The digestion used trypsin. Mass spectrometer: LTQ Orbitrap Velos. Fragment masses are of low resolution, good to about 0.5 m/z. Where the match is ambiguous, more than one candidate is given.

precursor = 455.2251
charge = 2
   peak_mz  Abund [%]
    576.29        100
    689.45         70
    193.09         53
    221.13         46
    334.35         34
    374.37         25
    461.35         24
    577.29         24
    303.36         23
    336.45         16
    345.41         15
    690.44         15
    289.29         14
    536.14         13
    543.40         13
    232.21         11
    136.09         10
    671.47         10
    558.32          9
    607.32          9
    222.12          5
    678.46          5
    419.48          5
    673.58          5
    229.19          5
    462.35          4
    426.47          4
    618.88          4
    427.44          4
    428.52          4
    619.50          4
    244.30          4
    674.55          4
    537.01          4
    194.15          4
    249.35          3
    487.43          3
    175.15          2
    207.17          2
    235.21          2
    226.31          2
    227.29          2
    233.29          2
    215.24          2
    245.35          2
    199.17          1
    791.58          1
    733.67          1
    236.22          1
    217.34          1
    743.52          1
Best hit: GYDLSAQR [0.99]
Modified residues: none
Monoisotopic mass: 908.4352 Da
Mass error: +0.5 ppm
Intensity explained: 54%
Backbone bonds with an ion: 5 of 7
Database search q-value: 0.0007
Order not shown by the fragments: G1-Y2, D3-L4
Matched peaks:
ion	m/z
y1	175.15
y2	303.36
y3	374.37
y4	461.35
y6	689.45
y6(2+)	345.41
b2	221.13
b5	536.14
b6	607.32
y6-18	671.47
a2	193.09
b3 or y6-18(2+)	336.45
imm(Y)	136.09
y4 13C	462.35
b5 13C	537.01
y6 13C	690.44